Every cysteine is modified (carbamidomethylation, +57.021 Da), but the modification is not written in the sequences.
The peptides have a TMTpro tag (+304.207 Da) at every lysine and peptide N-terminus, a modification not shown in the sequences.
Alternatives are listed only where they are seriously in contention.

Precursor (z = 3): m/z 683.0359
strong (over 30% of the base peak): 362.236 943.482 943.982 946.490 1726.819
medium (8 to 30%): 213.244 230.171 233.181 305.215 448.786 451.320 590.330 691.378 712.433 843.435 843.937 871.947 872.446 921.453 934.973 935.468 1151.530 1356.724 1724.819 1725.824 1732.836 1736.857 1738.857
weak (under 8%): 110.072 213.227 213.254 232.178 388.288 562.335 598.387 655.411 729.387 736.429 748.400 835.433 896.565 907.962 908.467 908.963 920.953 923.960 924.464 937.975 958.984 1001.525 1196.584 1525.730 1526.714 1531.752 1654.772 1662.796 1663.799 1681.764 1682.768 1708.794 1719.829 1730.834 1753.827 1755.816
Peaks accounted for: no assignments
Assignment: no confident match

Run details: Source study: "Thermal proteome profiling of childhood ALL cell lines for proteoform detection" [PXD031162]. Sample from Homo sapiens. Cells heated 3 min at 8 temperatures (41–63 °C), freeze-thaw lysis, soluble fraction digested with Lys-C/trypsin, TMTpro 16-plex labeled (two cell lines per set), HiRIEF fractionation (pI 3-10), nanoLC C18 on Q Exactive HF, DDA top5 HCD. Sample details: material: cells; health: childhood B cell precursor acute lymphoblastic leukemia; extract: soluble protein after heat treatment; fraction: 57. The proteins were cleaved with trypsin. Instrument used: Q Exactive HF. Fragmentation used: HCD.